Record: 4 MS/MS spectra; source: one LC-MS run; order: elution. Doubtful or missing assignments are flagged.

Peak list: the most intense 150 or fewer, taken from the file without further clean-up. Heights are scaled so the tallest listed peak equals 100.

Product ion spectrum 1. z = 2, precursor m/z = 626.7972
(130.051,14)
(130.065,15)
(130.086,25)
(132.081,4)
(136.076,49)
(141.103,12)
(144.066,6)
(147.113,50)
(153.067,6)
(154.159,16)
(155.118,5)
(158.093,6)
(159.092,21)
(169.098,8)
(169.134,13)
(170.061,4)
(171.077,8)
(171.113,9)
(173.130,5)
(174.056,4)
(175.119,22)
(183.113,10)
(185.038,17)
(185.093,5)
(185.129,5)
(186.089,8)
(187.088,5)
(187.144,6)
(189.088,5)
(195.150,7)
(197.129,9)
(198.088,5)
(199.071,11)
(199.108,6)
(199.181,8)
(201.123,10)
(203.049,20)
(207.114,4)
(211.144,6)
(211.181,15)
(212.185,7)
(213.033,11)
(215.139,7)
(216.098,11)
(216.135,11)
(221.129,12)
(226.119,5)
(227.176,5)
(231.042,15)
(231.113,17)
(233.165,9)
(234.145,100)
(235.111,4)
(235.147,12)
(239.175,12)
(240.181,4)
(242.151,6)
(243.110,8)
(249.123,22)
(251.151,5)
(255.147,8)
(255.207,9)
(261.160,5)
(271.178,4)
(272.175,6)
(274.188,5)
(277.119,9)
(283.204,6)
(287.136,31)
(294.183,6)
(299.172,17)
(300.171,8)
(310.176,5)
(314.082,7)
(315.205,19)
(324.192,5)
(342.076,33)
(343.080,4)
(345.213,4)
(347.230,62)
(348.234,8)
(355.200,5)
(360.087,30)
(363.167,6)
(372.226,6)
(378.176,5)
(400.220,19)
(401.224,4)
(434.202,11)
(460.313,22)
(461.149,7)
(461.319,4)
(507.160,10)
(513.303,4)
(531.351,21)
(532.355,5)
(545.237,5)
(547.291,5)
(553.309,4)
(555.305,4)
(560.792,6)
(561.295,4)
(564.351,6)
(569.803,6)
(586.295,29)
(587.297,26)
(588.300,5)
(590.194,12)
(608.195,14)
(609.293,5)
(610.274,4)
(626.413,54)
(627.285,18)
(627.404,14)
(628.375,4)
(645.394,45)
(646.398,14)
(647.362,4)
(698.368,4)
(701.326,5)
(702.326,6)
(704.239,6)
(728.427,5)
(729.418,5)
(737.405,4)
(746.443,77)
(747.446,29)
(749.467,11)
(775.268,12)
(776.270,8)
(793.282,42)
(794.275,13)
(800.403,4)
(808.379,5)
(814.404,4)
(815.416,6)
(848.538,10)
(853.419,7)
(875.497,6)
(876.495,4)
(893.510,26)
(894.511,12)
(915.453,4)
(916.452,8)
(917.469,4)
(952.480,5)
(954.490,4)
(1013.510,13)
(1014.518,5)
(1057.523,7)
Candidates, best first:
- C(+39.99)SEFTNAIISK [0.75]
Annotation: 130.09 -> y1-NH3 | 147.11 -> y1 | 158.09 -> int NA-CO | 173.13 -> int IS-CO | 183.11 -> int IS-H2O | 185.13 -> int AI | 186.09 -> int NA | 198.09 -> int TN-H2O | 199.18 -> int II-CO | 201.12 -> int IS | 203.05 -> a2 | 213.03 -> b2-H2O | 216.10 -> int TN | 216.14 -> y2-H2O | 221.13 -> int FT-CO | 227.18 -> int II | 231.04 -> b2 | 231.11 -> int FT-H2O | 234.15 -> y2 | 235.15 -> y2 13C | 249.12 -> int FT | 277.12 -> int EF | 287.14 -> int TNA | 299.17 -> int NAI | 342.08 -> b3-H2O | 343.08 -> b3-H2O 13C | 347.23 -> y3 | 348.23 -> y3 13C | 360.09 -> b3 | 363.17 -> int FTN | 400.22 -> int TNAI | 401.22 -> int TNAI 13C | 434.20 -> int FTNA | 460.31 -> y4 | 461.32 -> y4 13C | 507.16 -> b4 | 531.35 -> y5 | 532.36 -> y5 13C | 590.19 -> b5-H2O | 645.39 -> y6 | 646.40 -> y6 13C | 704.24 -> b6-H2O | 728.43 -> y7-H2O | 729.42 -> y7-NH3 | 746.44 -> y7 | 747.45 -> y7 13C | 775.27 -> b7-H2O | 776.27 -> b7-H2O 13C | 793.28 -> b7 | 875.50 -> y8-H2O | 876.50 -> y8-H2O 13C | 893.51 -> y8 | 894.51 -> y8 13C

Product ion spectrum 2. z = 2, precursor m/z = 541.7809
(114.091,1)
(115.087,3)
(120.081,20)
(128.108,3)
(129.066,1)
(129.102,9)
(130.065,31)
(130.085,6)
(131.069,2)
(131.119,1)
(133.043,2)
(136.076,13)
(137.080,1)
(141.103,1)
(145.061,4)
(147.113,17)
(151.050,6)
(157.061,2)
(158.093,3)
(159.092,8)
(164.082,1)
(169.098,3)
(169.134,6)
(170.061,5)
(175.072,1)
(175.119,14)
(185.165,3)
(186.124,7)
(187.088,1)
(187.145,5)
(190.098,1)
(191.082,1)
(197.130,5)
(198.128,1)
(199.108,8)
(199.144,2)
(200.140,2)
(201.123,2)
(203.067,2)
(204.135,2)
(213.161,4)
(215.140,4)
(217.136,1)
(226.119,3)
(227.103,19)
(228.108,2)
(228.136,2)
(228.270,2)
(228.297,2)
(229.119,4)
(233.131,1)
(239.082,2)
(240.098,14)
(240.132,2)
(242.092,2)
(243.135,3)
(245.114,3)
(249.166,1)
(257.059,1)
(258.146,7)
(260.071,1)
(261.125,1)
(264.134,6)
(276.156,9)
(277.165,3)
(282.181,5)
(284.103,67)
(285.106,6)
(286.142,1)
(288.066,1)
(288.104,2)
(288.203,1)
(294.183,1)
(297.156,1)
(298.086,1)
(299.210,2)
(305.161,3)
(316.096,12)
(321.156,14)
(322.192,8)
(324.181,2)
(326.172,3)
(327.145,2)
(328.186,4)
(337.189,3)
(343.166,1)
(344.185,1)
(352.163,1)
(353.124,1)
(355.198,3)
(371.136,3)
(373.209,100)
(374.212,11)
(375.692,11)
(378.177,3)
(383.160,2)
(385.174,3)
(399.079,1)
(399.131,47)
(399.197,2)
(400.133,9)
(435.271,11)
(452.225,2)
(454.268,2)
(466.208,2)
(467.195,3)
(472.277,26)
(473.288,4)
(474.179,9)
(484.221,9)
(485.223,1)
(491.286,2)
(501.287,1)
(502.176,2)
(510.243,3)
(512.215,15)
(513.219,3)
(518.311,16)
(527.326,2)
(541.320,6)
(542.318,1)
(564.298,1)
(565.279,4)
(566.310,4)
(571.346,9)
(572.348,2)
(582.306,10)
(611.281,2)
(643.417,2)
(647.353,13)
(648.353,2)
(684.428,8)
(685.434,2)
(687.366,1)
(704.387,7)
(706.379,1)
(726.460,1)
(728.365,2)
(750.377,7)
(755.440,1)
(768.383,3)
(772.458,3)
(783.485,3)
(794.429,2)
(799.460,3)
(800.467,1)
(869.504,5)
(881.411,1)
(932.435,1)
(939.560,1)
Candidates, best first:
- WN(-17.03)DLVVPEK [0.75]
Annotation: 129.10 -> y1-H2O | 130.09 -> y1-NH3 | 147.11 -> y1 | 159.09 -> W immonium | 169.13 -> int VP-CO | 185.17 -> int LV-CO | 197.13 -> int VP | 199.11 -> int PE-CO | 199.14 -> int VV | 201.12 -> int DL-CO | 213.16 -> int LV | 227.10 -> int PE | 228.11 -> int PE 13C | 229.12 -> int DL | 258.15 -> y2-H2O | 276.16 -> y2 | 284.10 -> b2 | 285.11 -> b2 13C | 326.17 -> int VPE | 328.19 -> int DLV | 355.20 -> y3-H2O | 371.14 -> a3 | 373.21 -> y3 | 374.21 -> y3 13C | 399.13 -> b3 | 400.13 -> b3 13C | 454.27 -> y4-H2O | 472.28 -> y4 | 484.22 -> a4 | 485.22 -> a4 13C | 512.22 -> b4 | 513.22 -> b4 13C | 571.35 -> y5 | 572.35 -> y5 13C | 611.28 -> b5 | 684.43 -> y6 | 685.43 -> y6 13C | 799.46 -> y7 | 800.47 -> y7 13C

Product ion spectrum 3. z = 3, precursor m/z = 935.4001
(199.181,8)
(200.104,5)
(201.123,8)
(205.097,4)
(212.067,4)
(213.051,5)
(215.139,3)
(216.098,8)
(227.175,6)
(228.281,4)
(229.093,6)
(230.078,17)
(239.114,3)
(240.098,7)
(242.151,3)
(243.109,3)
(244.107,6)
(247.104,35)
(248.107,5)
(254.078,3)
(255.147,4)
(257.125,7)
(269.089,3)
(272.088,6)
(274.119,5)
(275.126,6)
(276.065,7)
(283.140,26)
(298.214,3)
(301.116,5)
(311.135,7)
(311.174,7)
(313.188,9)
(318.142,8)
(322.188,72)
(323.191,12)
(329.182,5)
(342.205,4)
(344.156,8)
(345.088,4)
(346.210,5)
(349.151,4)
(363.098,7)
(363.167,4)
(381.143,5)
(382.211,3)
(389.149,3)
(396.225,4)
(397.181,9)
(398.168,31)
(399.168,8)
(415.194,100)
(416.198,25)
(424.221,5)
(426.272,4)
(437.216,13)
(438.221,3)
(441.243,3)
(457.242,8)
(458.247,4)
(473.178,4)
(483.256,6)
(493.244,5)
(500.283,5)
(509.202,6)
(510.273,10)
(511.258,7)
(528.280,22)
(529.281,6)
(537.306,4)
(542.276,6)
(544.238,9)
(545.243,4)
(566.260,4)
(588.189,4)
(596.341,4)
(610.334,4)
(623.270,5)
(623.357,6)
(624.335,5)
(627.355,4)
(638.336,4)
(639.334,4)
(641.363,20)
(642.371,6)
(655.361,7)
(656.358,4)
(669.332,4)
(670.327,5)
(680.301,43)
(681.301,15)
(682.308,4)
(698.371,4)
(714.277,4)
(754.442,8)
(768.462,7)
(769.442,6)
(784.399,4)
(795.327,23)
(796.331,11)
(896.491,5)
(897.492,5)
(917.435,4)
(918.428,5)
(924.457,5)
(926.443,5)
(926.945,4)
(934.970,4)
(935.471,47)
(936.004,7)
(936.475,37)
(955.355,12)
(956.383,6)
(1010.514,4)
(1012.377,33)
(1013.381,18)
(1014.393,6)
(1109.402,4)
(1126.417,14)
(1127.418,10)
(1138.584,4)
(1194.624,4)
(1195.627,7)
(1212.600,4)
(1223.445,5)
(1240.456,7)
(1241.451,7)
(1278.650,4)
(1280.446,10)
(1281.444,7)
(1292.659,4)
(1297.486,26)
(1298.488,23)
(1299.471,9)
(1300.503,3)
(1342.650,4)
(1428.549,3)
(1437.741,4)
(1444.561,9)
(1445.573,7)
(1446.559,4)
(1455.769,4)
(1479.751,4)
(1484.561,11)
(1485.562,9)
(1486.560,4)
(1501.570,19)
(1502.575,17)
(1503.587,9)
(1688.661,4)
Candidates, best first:
- LSQQALIDC(+57.02)SWGFGNNGC(+57.02)DGGEDFR as its M+1 isotope [0.99]
Annotation: 199.18 -> int LI-CO | 200.10 -> int QA | 201.12 -> b2 | 205.10 -> int GF | 216.10 -> int SQ | 227.18 -> int LI | 229.09 -> int NN | 230.08 -> int DGG | 244.11 -> int WG | 257.13 -> int QQ | 274.12 -> int SW | 276.07 -> int DC(+57.02) | 298.21 -> int ALI | 311.17 -> b3-H2O | 313.19 -> int QAL | 322.19 -> y2 | 323.19 -> y2 13C | 329.18 -> b3 | 342.21 -> int LID | 344.16 -> int SQQ | 345.09 -> int DC(+57.02)S-H2O | 363.10 -> int DC(+57.02)S | 389.15 -> int IDC(+57.02) | 398.17 -> y7^2 | 415.19 -> int SQQA | 416.20 -> int SQQA 13C | 426.27 -> int QALI | 437.22 -> y3 | 438.22 -> y3 13C | 441.24 -> int QQAL | 457.24 -> b4 | 458.25 -> b4 13C | 500.28 -> a5 | 510.27 -> b5-H2O | 511.26 -> b5-NH3 | 528.28 -> b5 | 529.28 -> b5 13C | 566.26 -> y4 | 623.27 -> y5 | 623.36 -> b6-H2O | 624.34 -> b6-NH3 | 641.36 -> b6 | 642.37 -> b6 13C | 680.30 -> y6 | 681.30 -> y6 13C | 682.31 -> y6 13C2 | 714.28 -> y13-NH3^2 | 754.44 -> b7 | 795.33 -> y7 | 796.33 -> y7 13C | 955.36 -> y8 | 1012.38 -> y9 | 1013.38 -> y9 13C | 1014.39 -> y9 13C2 | 1109.40 -> y10-NH3 | 1126.42 -> y10 | 1127.42 -> y10 13C | 1223.45 -> y11-NH3 | 1240.46 -> y11 | 1241.45 -> y11 13C | 1280.45 -> y12-NH3 | 1281.44 -> y12-NH3 13C | 1297.49 -> y12 | 1298.49 -> y12 13C | 1444.56 -> y13 | 1445.57 -> y13 13C | 1484.56 -> y14-NH3 | 1485.56 -> y14-NH3 13C | 1486.56 -> y14-NH3 13C2 | 1501.57 -> y14 | 1502.58 -> y14 13C | 1503.59 -> y14 13C2

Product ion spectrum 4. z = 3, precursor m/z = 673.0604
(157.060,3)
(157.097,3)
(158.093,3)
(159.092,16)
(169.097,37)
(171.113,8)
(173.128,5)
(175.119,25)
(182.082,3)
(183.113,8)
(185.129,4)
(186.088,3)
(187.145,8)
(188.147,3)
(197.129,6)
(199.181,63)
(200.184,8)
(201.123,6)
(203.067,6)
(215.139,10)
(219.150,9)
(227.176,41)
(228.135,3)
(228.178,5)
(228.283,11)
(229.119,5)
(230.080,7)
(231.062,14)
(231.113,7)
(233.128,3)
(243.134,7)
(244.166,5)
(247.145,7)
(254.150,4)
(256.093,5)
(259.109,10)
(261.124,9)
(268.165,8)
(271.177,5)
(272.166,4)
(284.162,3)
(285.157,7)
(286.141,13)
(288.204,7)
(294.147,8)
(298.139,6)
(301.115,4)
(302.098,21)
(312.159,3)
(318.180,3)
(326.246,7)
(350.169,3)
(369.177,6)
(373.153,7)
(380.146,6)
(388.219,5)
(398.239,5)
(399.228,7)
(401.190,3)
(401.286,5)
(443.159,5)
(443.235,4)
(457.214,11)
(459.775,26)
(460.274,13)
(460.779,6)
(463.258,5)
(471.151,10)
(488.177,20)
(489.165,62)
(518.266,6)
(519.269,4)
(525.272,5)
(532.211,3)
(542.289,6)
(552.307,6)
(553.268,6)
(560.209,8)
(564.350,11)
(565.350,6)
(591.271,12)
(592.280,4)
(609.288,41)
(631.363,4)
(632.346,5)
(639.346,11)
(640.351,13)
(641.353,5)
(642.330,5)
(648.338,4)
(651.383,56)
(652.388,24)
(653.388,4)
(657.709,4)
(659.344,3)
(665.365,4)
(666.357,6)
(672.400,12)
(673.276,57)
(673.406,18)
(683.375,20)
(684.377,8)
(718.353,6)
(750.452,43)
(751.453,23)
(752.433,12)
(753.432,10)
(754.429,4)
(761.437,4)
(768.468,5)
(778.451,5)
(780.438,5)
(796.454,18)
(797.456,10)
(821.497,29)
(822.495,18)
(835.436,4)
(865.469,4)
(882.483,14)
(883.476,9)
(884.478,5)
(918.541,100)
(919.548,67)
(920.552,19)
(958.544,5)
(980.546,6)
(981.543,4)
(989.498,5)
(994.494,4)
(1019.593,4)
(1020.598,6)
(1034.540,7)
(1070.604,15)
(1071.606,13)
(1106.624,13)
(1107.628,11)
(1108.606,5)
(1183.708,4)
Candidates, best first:
- LIVGQN(+0.98)GILSTPAVSYIIR as its M+2 isotope [0.70]
- LIVGQ(+0.98)NGILSTPAVSYIIR as its M+2 isotope [0.20]
Annotation for the leading candidate: 157.10 -> int VG | 158.09 -> y1-NH3 | 169.10 -> int PA | 171.11 -> int GI | 173.13 -> int LS-CO | 175.12 -> y1 | 183.11 -> int LS-H2O | 186.09 -> int GQ | 199.18 -> a2 | 200.18 -> a2 13C | 201.12 -> int LS | 227.18 -> b2 | 228.18 -> b2 13C | 268.17 -> int PAV | 271.18 -> y2-NH3 | 285.16 -> int VGQ | 286.14 -> int N(+0.98)GI | 288.20 -> y2 | 301.12 -> int GQN(+0.98) | 326.25 -> b3 | 398.24 -> int IVGQ | 399.23 -> int N(+0.98)GIL | 401.29 -> y3 | 459.78 -> y8^2 | 460.27 -> y8^2 13C | 460.78 -> y8^2 13C2 | 463.26 -> int VSYI | 518.27 -> int PAVSY | 519.27 -> int PAVSY 13C | 564.35 -> y4 | 565.35 -> y4 13C | 651.38 -> y5 | 652.39 -> y5 13C | 653.39 -> y5 13C2 | 665.37 -> b7-H2O | 666.36 -> b7-NH3 | 683.38 -> b7 | 684.38 -> b7 13C | 750.45 -> y6 | 751.45 -> y6 13C | 768.47 -> a8 | 778.45 -> b8-H2O | 796.45 -> b8 | 797.46 -> b8 13C | 821.50 -> y7 | 822.50 -> y7 13C | 918.54 -> y8 | 919.55 -> y8 13C | 920.55 -> y8 13C2 | 1019.59 -> y9 | 1020.60 -> y9 13C | 1106.62 -> y10 | 1107.63 -> y10 13C

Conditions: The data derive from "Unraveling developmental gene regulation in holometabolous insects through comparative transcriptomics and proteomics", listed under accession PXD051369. The specimen is from Bombyx mori. Conditions of this sample: material: whole animal; time: egg, freshly laid (white); stage: egg. Proteolysis was carried out with trypsin. Tandem mass spectra were obtained on Orbitrap Exploris 480 by means of HCD fragmentation.